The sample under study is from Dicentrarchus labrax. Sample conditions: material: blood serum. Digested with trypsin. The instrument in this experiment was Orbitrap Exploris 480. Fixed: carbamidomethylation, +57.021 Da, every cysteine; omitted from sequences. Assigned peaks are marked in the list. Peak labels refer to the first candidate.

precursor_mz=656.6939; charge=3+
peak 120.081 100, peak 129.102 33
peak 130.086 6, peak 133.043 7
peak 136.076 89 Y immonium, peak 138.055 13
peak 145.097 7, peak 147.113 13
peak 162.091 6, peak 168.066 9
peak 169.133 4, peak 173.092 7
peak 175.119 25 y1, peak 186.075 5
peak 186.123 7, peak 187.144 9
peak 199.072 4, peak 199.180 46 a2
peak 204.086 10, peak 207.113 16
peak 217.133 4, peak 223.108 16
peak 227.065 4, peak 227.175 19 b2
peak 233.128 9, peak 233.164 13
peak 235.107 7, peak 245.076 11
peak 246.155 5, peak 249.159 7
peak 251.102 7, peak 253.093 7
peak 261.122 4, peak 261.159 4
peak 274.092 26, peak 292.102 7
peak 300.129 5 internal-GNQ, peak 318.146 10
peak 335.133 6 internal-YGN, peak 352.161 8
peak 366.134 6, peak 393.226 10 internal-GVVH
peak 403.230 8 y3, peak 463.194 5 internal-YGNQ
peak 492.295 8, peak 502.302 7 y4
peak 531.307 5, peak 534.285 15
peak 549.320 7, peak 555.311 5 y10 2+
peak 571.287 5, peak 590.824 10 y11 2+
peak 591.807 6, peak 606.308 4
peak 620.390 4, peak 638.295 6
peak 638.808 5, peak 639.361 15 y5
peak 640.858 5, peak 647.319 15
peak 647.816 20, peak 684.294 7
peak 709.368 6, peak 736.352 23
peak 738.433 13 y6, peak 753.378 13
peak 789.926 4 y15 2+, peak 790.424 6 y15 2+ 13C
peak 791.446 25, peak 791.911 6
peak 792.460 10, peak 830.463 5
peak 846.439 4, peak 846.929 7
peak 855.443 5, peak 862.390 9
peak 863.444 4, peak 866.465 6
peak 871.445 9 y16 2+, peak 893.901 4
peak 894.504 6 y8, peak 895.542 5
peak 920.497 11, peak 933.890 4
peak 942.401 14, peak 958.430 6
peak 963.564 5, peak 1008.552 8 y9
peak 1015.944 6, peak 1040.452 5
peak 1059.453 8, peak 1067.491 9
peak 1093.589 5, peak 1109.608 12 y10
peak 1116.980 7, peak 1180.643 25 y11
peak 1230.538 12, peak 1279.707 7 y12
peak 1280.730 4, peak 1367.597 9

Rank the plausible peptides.
1. IIYGNQVATNGVVHVIDR [very strong, 99%]

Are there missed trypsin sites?
There are none.

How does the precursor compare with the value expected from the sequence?
Calculation gives m/z 656.6936, hence an error of +0.5 ppm.

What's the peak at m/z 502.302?
m/z 502.302 is identified as y4, representing the last 4 residues (VIDR), charge 1+.